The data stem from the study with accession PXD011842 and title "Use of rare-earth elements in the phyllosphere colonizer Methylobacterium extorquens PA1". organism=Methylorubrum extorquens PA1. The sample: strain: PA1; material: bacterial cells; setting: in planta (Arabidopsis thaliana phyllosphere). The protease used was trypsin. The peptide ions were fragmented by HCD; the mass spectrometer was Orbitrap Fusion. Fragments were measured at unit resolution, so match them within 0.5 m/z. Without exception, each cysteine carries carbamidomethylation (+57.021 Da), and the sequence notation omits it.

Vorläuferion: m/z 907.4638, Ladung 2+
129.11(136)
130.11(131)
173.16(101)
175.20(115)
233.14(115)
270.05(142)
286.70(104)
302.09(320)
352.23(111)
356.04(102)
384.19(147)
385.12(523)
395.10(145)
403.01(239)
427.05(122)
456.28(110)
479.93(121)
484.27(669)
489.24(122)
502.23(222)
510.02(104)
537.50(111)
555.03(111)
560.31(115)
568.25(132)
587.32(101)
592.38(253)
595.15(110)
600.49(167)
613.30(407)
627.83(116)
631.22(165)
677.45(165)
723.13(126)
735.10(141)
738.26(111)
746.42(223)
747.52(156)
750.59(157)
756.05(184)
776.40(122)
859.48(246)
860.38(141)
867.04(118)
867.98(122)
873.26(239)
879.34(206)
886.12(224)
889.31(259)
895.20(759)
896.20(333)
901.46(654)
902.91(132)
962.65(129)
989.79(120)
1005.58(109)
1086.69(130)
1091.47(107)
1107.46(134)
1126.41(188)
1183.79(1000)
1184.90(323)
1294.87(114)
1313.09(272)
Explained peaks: y5 (489.24) | y8 (746.42) | y9 (859.48) | y10++ (479.93) | y12 (1086.69) | y13 (1183.79) | y13++ (592.38) | b2 (173.16) | b3 (302.09) | b4 (403.01) | b5 (502.23) | b6 (631.22) | y1-H2O (129.11) | b4-H2O (385.12) | b5-H2O (484.27) | b6-H2O (613.30) | b12-H2O (1107.46) | y9 iso1 (860.38) | y13 iso1 (1184.90)
Rank 1: DGETVEPGAVLGSIVEGGK - confident
Formula: C77H128N20O30
Monoisotopic mass: 1812.9105 Da
Error: +1.4 ppm
Measured neutral mass: 1812.913 Da